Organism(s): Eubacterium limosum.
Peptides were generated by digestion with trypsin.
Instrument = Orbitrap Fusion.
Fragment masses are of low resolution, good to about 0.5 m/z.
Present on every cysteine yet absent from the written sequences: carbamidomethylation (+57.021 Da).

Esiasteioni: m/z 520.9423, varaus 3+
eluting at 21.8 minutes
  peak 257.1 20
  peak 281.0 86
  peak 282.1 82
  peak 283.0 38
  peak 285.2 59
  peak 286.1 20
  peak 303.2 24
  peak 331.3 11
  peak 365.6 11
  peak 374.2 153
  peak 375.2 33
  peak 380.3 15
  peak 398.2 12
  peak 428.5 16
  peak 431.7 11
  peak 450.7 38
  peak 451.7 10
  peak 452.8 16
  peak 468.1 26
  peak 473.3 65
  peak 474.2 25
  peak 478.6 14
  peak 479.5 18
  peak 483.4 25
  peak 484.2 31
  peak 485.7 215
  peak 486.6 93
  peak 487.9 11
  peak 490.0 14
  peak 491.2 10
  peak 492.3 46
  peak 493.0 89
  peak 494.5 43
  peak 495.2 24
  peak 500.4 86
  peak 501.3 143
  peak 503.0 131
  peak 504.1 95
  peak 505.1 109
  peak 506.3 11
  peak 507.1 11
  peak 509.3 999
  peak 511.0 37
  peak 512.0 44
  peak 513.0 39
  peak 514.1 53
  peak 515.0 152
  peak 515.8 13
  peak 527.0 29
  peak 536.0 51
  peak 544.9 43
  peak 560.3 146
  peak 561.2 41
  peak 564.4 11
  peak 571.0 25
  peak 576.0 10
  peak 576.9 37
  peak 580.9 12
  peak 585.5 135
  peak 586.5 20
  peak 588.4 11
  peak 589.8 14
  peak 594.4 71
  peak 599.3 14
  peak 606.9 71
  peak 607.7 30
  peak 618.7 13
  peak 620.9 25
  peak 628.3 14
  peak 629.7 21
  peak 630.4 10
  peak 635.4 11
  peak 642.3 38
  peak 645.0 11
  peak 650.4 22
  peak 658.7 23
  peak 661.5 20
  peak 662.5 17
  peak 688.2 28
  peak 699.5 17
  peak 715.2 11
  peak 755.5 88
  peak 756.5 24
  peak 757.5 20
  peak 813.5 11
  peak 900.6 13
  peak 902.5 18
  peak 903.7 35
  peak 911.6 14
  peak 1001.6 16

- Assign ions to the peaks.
    281.0 y5(2+)
  285.2 y2-H2O
  303.2 y2
  374.2 y3
  375.2 y3 iso1
  473.3 y4
  474.2 y4 iso1
  501.3 b9(2+)
  515.0 prec-H2O(3+)
  544.9 b10(2+)
  560.3 y5
  561.2 y5 iso1
  585.5 b11-H2O(2+)
  594.4 b11(2+)
  661.5 y6

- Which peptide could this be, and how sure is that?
  SVVHLYNSTSVAQR
Reliability: 0.99
Could also be: -